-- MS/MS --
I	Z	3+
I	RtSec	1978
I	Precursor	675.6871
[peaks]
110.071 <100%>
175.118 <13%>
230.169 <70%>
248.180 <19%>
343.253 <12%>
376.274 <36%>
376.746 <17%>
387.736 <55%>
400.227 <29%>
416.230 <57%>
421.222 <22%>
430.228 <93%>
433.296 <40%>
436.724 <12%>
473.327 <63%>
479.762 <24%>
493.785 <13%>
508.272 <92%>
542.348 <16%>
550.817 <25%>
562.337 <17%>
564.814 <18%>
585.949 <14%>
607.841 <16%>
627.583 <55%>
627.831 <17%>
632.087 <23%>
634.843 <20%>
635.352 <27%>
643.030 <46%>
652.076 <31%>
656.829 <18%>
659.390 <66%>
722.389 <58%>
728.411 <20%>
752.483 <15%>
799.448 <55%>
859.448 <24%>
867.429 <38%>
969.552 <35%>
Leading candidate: (tmt)-IYESHVGIAS(ph)PEGK(tmt), probability 99%
Formula: C82[13C]8H144N19[15N]2O29P
Theoretical neutral mass: 2024.0386 Da
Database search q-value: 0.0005
Protein: 1,4-alpha-glucan branching enzyme (gbe1b, A0AB32T5K7)
Position in protein: 184-197
Organism: Danio rerio
Order not fixed by the main ion series: Y2-E3, A9-S10
Annotation:
- imm. H, 110.071
- cleaved tag, 230.169
- b1, 343.253
- y1, 376.274
- y6-H3PO4^2+, 400.227
- b5-H2O^2+, 421.222
- b5^2+, 430.228
- y2, 433.296
- b6^2+, 479.762
- b7^2+, 508.272
- y3, 562.337
- b8^2+, 564.814
- b10-H3PO4^2+, 634.843
- b3, 635.352
- p-H3PO4^3+, 643.030
- y4, 659.390
- b4, 722.389
- y5-H3PO4, 728.411
- y6-H3PO4, 799.448
- b5, 859.448
- y8-H3PO4, 969.552

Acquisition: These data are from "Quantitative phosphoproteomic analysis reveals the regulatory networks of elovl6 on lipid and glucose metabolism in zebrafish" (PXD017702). Derived from Danio rerio. Experimental condition: material: liver; extract: IMAC phosphopeptide enrichment; tmt mix: wild type and elovl6 knockout livers. The peptides result from digestion with trypsin. Acquired on Q Exactive Plus with HCD.